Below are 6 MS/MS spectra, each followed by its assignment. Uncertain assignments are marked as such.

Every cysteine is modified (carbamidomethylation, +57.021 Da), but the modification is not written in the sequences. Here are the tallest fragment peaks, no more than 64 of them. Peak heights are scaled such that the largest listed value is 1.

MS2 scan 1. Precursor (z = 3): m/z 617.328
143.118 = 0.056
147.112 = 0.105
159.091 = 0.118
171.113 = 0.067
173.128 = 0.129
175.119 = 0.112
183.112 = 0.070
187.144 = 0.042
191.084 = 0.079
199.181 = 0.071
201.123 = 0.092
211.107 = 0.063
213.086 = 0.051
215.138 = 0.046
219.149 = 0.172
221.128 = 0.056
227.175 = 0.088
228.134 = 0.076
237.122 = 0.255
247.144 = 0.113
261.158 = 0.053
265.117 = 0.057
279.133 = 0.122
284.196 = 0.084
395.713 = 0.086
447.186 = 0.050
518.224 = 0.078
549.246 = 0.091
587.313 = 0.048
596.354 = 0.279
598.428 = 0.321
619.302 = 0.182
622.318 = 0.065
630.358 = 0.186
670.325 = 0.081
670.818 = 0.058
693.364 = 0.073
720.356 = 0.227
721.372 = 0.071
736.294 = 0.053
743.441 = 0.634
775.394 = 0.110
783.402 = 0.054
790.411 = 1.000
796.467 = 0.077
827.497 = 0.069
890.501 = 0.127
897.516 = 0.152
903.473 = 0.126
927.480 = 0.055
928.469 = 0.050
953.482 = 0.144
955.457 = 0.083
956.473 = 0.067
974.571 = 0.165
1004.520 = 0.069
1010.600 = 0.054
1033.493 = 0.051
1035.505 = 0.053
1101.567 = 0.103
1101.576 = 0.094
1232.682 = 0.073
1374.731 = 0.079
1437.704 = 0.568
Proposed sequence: LNTFGDEVFNDPK[Methyl]VLK (unlikely)
Peak assignments:
147.11 y1
211.11 b2-NH3
228.13 b2
598.43 y5
827.50 y7
974.57 y8
1374.73 y12

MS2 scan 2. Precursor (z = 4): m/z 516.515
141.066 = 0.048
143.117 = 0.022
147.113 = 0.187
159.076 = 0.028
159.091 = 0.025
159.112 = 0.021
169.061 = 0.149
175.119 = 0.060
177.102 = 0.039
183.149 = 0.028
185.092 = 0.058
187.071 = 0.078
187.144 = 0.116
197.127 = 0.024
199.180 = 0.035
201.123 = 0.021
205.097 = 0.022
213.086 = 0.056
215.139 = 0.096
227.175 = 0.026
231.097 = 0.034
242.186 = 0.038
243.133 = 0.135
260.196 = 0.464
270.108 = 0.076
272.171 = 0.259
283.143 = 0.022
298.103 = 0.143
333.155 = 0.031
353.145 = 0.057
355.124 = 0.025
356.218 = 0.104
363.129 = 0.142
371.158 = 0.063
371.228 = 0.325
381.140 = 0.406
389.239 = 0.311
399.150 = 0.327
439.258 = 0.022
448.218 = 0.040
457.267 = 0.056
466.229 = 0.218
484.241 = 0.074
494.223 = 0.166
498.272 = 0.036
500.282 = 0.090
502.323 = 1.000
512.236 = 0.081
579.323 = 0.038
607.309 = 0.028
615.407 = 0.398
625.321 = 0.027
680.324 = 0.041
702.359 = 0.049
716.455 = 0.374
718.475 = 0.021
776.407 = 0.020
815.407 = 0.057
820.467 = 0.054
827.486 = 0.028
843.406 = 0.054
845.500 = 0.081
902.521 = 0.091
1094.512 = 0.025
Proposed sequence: K[Methyl]AGTQIENIDEDFRDGLK (possible)
Peak assignments:
147.11 y1
159.11 y3(2+)
197.13 b2-NH3
242.19 y2-H2O
260.20 y2
500.28 b5
607.31 b11(2+)
1094.51 y9

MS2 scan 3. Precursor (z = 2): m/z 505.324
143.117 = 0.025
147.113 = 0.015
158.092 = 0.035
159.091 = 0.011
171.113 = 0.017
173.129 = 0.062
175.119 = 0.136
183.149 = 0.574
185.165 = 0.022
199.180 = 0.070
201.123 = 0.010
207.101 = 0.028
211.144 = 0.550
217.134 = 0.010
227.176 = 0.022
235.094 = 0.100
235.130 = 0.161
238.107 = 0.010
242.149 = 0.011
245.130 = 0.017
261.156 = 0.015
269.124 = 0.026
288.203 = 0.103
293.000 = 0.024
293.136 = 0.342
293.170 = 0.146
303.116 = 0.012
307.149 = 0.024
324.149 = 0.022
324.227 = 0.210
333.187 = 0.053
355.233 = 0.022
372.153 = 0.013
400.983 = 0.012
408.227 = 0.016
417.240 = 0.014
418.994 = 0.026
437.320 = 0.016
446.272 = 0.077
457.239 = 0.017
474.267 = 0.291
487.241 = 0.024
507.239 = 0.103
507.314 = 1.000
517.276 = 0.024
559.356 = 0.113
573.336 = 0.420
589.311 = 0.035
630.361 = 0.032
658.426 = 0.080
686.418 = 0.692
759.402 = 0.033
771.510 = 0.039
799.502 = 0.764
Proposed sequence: [Delta:H(2)C(2)]-ALILVGLER (likely)
Peak assignments:
143.12 int GL-CO
158.09 y1-NH3
171.11 int GL
175.12 y1
183.15 a2
199.18 int LI-CO
211.14 b2
227.18 int LI
324.23 b3
457.24 y4-NH3
474.27 y4
573.34 y5
686.42 y6
799.50 y7

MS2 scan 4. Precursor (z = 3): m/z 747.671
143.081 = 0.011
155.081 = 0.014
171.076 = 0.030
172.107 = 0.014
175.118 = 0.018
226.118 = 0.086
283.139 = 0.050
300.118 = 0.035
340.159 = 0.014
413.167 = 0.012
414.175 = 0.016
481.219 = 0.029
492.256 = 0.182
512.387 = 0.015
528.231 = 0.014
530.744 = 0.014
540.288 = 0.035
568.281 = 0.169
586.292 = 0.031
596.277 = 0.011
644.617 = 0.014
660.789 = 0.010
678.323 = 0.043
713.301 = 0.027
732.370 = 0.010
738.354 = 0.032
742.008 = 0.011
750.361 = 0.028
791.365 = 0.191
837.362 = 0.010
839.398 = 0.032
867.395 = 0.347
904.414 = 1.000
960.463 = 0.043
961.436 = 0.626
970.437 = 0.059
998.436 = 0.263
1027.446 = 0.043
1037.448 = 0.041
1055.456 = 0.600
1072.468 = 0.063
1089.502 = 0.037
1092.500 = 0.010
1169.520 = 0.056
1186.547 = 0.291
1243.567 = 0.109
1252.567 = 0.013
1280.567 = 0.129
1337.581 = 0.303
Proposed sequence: RGP[Oxidation]P[Oxidation]GAP[Oxidation]GEMGPQGP[Oxidation]P[Oxidation]GEP[Oxidation]GFR (likely)
Peak assignments:
143.08 int GP[Oxidation]-CO
155.08 int GP
171.08 int GP[Oxidation]
175.12 y1
226.12 int PQ
283.14 int GPQ
300.12 int P[Oxidation]GE
340.16 int GPQG
413.17 int P[Oxidation]P[Oxidation]GE
481.22 y9(2+)
492.26 y4
528.23 b11(2+)
540.29 a6
568.28 b6
660.79 b14-NH3(2+)
678.32 y6
738.35 b8
791.37 y7
837.36 y16(2+)
839.40 a9
867.40 b9
904.41 y8
961.44 y9
970.44 a10
998.44 b10
1037.45 b11-H2O
1055.46 b11
1072.47 y10-NH3
1089.50 y10
1169.52 y11-NH3
1186.55 y11
1243.57 y12
1252.57 a13
1280.57 b13
1337.58 b14

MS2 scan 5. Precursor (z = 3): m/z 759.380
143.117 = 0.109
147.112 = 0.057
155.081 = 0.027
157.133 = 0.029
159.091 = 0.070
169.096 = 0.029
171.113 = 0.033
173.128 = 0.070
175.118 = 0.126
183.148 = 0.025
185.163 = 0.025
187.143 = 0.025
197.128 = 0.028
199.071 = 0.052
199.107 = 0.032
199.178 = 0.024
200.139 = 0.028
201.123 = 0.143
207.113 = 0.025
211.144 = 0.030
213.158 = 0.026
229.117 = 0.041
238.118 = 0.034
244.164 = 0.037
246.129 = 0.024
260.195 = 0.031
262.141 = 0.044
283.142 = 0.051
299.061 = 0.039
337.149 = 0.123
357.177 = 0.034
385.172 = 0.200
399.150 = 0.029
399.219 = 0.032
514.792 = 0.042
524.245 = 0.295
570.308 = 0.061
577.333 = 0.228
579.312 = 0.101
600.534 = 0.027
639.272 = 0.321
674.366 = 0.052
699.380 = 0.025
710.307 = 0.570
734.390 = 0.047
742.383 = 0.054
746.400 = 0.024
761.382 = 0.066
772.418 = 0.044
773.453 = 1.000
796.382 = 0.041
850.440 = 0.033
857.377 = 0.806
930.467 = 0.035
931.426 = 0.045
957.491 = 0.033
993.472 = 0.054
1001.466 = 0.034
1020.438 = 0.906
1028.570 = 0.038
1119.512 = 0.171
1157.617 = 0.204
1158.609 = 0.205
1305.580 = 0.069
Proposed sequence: VTYK[Methyl]APVPTGEVYFADSFDR (probable)
Peak assignments:
169.10 int AP
171.11 int PT-CO
173.13 a2
175.12 y1
197.13 int PV
199.11 int PT
201.12 b2
229.12 int EV
385.17 int PTGE
514.79 b10(2+)
524.25 y4
570.31 b11-H2O(2+)
577.33 b5
579.31 b11(2+)
639.27 y5
710.31 y6
773.45 b7
857.38 y7
1020.44 y8
1028.57 b10
1119.51 y9
1157.62 b11
1305.58 y11

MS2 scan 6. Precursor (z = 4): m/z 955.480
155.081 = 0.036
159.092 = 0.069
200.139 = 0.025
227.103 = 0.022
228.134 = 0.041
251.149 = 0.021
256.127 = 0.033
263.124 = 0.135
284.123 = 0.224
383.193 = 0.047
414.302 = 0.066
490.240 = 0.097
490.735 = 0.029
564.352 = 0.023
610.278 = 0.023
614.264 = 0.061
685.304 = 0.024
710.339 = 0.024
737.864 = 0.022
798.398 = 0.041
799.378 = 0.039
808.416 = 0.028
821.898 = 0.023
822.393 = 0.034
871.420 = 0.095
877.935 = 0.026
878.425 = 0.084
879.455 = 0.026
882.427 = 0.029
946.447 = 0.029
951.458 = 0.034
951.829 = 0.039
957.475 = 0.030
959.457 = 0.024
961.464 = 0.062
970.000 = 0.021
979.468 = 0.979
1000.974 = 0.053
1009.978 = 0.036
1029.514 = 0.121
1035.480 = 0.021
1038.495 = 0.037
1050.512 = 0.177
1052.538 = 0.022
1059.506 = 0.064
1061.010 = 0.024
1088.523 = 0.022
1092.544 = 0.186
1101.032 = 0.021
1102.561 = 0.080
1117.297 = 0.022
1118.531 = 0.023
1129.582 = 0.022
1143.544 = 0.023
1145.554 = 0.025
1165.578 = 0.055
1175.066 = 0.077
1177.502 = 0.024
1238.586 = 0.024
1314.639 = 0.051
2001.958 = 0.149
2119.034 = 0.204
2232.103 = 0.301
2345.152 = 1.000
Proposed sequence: LGTIRPSSSVMN[Deamidated]MHEIYTVLNPGEVLPTAFEASEK (likely)
Peak assignments:
155.08 int PG
200.14 int LN-CO
228.13 int LN
284.12 int PGE
383.19 int PGEV
490.24 y9(2+)
710.34 y6
737.86 y14(2+)
877.94 b16(2+)
882.43 y8
959.46 b17(2+)
961.46 y9-H2O
979.47 y9
1000.97 b18-H2O(2+)
1009.98 b18(2+)
1050.51 b19-H2O(2+)
1059.51 b19(2+)
1092.54 y10
1129.58 b11
1145.55 y31(3+)
1314.64 b24(2+)
2001.96 b18-NH3
2345.15 b21

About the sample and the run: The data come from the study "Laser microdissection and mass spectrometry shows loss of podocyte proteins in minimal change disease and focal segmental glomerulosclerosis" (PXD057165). Biological source: Homo sapiens. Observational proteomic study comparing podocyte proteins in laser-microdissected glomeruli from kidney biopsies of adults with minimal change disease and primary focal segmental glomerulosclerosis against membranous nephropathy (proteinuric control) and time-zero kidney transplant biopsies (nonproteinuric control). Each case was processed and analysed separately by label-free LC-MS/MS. Proteins were proteolysed with trypsin. Measured on Q Exactive.